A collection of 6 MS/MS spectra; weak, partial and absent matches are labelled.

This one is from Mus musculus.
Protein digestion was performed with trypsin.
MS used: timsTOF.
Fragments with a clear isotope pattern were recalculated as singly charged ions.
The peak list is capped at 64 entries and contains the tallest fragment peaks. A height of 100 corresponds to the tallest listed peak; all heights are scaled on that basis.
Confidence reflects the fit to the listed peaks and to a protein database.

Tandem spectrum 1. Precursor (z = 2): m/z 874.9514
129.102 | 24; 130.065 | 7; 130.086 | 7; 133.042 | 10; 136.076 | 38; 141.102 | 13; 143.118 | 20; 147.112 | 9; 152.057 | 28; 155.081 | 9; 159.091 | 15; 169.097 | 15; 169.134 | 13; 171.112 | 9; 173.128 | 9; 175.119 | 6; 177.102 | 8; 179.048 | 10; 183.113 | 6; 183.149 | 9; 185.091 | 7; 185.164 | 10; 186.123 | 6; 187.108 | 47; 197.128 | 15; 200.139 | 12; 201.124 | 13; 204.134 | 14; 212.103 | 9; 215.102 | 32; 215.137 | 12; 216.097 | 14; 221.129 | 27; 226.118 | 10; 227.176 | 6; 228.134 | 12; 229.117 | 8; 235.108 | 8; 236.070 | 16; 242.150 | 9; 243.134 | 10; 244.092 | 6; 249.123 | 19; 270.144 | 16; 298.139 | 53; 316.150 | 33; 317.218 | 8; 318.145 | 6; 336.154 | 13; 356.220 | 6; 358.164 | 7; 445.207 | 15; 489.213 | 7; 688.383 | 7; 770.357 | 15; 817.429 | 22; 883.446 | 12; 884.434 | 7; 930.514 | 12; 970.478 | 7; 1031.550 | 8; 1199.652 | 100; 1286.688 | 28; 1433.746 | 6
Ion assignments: {"y1 +K[Carbamidomethyl]": 204.134, "y2 +I": 317.218, "y5 +EEL": 688.383, "y6 +E": 817.429, "y7 +I": 930.514, "y8 +T": 1031.550, "y10 +PA": 1199.652, "y11 +S": 1286.688, "y12 +F": 1433.746, "b2 +DV": 215.102, "b3 +T": 316.150, "y1-H2O": 186.123, "b3-H2O": 298.139, "b4-H2O": 445.207, "a2": 187.108, "internal PAT": 270.144, "internal TFS-H2O": 318.145, "internal TFS": 336.154, "internal ELI": 356.220}
Putative peptide: DVTFSPATIEEELIK[Carbamidomethyl]
Match probability: 40%
Other contenders: DVTFSPATIEEE[Carbamidomethyl]LIK (prob. 15%); DVTFSPATIEE[Carbamidomethyl]ELIK (prob. 15%)

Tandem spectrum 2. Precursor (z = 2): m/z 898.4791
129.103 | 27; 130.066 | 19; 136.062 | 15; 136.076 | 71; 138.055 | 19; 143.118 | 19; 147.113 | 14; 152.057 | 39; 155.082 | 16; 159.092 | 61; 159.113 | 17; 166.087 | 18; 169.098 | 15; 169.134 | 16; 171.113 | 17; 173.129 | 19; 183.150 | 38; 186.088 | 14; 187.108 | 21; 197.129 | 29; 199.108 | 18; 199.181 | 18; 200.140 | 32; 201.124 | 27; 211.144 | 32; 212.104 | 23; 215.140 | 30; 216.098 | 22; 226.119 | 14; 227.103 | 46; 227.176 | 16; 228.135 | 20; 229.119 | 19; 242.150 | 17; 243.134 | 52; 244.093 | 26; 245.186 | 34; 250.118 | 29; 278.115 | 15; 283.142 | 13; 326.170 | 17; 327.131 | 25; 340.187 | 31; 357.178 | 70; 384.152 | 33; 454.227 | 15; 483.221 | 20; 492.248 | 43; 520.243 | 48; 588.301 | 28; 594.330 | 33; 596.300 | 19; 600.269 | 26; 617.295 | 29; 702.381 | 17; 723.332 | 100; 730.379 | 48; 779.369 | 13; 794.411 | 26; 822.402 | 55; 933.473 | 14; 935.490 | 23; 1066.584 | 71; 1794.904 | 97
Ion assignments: {"y2 +LL": 245.186, "y10": 1066.584, "b2 +LE": 243.134, "b3 +N": 357.178, "b4 +Y": 520.243, "b5 +P": 617.295, "b6 +I": 730.379, "y2-H2O": 227.176, "b5-NH3": 600.269, "a2": 215.140, "a4": 492.248, "a6": 702.381, "internal PND": 327.131, "internal IPE": 340.187, "internal GPND": 384.152, "imm(Y)": 136.076}
Putative peptide: LENYPIPELGPNDVLL
Match probability: 80%

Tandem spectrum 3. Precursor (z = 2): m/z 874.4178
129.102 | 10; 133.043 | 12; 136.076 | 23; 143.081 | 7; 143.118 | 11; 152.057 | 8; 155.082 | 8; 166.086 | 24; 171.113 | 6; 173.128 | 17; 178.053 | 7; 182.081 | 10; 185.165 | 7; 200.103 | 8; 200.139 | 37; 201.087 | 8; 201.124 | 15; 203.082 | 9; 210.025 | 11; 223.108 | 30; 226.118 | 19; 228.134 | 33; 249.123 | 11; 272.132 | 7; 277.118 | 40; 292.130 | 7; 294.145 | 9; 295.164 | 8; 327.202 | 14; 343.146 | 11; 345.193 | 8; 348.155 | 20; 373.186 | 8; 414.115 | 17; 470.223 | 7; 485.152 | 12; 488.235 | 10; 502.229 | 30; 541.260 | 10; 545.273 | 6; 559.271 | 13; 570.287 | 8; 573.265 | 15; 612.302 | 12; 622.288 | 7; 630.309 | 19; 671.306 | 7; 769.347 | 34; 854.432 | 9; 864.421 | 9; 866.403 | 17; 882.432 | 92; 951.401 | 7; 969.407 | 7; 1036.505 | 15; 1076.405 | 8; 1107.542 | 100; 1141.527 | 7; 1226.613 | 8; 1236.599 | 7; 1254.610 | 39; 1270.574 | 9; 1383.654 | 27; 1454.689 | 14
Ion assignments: {"y1 +F": 166.086, "y2 +G": 223.108, "y3 +A": 294.145, "y9": 866.403, "b8": 769.347, "b9 +L": 882.432, "b11 +PG": 1036.505, "b12 +A": 1107.542, "b13 +F": 1254.610, "b14 +E": 1383.654, "b15 +A": 1454.689, "b7-H2O": 622.288, "b9-H2O": 864.421, "b12-H2O²⁺": 545.273, "b13-H2O": 1236.599, "a9": 854.432, "a13": 1226.613, "internal AA": 143.081, "internal IG-CO": 143.118, "internal PG": 155.082, "internal IG": 171.113, "internal AAG": 200.103, "internal EA": 201.087, "internal PGA": 226.118, "internal FE-CO": 249.123, "internal FE": 277.118, "internal AFE": 348.155, "internal PGAF": 373.186, "internal PGAFE": 502.229, "internal PGAFEA": 573.265}
Putative peptide: SGTIGSHELPGAFEAAGF
Match probability: 99%
Cleavage: one end was not made by the enzyme
Residues whose order the peaks leave open: S1-E8, P10-G11

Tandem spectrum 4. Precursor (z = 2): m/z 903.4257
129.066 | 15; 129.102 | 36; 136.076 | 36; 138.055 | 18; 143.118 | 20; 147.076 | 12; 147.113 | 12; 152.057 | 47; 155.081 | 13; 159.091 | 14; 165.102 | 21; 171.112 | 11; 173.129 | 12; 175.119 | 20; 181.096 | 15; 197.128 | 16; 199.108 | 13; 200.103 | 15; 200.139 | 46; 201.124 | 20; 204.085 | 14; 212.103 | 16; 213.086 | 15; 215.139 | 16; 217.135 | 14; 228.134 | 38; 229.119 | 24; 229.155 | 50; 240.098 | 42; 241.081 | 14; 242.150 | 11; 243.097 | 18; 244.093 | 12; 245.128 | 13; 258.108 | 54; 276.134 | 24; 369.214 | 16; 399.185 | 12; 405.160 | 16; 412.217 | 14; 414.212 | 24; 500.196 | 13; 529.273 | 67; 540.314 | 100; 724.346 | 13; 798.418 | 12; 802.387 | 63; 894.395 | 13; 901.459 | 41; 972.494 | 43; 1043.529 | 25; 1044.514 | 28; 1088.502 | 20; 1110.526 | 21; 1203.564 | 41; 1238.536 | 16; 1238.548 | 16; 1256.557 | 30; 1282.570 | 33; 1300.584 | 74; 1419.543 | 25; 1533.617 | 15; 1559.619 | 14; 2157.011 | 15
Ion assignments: {"y1 +R": 175.119, "y4 +PQE": 529.273, "y6 +C[Carbamidomethyl]I": 802.387, "y7 +V": 901.459, "y8 +A": 972.494, "y9 +A": 1043.529, "y10 +C[Carbamidomethyl]": 1203.564, "y12²⁺ +PF": 724.346, "b2 +LD": 229.119, "y3-H2O": 414.212, "a2": 201.124, "internal AAV": 242.150, "internal PFC[Carbamidomethyl]": 405.160}
Putative peptide: LDEPFC[Carbamidomethyl]AAVC[Carbamidomethyl]IPQER picked at isotope +1
Match probability: 99%
Residues whose order the peaks leave open: L1-D2, P4-F5, C10-I11, P12-E14

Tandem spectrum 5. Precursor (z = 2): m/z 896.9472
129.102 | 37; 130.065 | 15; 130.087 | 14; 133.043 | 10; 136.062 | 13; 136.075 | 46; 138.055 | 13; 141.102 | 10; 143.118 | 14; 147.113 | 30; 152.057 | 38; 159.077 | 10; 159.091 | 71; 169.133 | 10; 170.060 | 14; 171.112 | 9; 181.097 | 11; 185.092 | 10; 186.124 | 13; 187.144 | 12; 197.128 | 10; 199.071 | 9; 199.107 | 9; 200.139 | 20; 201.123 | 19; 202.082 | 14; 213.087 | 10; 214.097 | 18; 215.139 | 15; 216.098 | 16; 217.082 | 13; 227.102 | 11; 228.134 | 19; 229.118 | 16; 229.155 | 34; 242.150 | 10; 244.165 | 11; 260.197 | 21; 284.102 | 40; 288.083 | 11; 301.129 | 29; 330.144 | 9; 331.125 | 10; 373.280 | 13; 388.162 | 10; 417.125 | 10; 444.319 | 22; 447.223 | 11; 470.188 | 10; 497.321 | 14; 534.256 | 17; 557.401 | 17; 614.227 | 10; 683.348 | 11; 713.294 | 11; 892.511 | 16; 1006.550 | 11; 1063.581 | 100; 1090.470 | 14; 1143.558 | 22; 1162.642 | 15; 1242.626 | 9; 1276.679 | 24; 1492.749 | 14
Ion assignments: {"y1 +K": 147.113, "y2 +I": 260.197, "y3 +L": 373.280, "y4 +A": 444.319, "y5 +I": 557.401, "y8 +GYD": 892.511, "y9 +N": 1006.550, "y10 +G": 1063.581, "y11 +V": 1162.642, "y12 +N": 1276.679, "y14 +SQ[Deamidated]": 1492.749, "b2 +WN": 301.129, "b3 +S": 388.162, "y1-H2O": 129.102, "y1-NH3": 130.087, "b2-NH3": 284.102, "b5-NH3": 614.227, "b6-NH3": 713.294, "internal SQ[Deamidated]-H2O": 199.071, "internal DI-CO": 201.123, "internal NS": 202.082, "internal SQ[Deamidated]": 217.082, "internal DI": 229.118, "internal NSQ[Deamidated]": 331.125, "imm(Y)": 136.075, "imm(W)": 159.091}
Putative peptide: WNSQ[Deamidated]NVGNGYDIALIK
Match probability: 95%
Residues whose order the peaks leave open: W1-N2, G9-D11

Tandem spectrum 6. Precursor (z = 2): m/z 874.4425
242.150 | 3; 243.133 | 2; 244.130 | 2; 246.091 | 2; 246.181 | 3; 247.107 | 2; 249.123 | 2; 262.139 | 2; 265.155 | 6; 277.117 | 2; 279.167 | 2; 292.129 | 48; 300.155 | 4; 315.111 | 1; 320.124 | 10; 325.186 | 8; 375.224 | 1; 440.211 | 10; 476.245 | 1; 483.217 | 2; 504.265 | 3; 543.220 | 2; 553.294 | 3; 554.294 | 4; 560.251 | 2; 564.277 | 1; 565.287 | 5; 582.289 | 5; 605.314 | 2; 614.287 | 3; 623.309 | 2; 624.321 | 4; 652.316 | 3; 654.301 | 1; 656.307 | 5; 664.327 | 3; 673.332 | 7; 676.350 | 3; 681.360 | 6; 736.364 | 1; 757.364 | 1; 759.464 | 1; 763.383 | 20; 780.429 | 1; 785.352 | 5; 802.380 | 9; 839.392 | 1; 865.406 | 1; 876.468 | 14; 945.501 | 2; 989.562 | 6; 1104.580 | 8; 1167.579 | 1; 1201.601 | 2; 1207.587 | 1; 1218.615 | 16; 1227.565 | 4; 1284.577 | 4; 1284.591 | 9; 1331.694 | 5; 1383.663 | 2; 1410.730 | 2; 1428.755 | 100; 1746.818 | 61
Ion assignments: {"y2 +DK": 262.139, "y3 +L": 375.224, "y4 +E": 504.265, "y5 +T": 605.314, "y6 +A": 676.350, "y7 +S": 763.383, "y8 +L": 876.468, "y9 +L": 989.562, "y10 +D": 1104.580, "y11 +N": 1218.615, "y12 +L": 1331.694, "y13 +P": 1428.755, "b2 +[Carbamidomethyl]-DF": 320.124, "y2-H2O": 244.130, "y11-NH3": 1201.601, "y13-H2O": 1410.730, "a2": 292.129, "internal EL": 243.133, "internal PLN": 325.186, "internal PLND": 440.211, "internal PLNDL": 553.294}
Putative peptide: [Carbamidomethyl]-DFPLNDLLSATELDK
Match probability: 70%